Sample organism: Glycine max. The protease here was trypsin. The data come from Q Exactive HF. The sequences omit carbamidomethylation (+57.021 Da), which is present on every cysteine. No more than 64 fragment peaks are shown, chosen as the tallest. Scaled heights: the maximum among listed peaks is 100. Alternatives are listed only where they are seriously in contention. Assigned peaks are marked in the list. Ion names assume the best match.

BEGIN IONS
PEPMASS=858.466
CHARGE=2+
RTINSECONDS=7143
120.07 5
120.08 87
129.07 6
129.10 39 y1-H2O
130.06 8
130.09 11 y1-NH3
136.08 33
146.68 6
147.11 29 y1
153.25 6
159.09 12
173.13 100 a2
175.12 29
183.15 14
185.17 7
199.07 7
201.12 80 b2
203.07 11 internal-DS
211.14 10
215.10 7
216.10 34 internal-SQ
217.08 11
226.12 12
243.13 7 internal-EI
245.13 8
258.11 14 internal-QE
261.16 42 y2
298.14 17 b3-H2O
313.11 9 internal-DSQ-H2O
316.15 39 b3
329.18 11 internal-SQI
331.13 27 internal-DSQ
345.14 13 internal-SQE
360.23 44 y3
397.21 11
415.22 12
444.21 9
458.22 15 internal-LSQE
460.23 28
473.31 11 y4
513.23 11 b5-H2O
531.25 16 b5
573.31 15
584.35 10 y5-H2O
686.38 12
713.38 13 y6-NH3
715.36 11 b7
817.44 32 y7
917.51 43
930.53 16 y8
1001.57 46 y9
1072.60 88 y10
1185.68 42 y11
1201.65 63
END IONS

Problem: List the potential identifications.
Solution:
* SLDSQIAALSQEIVNK [0.99]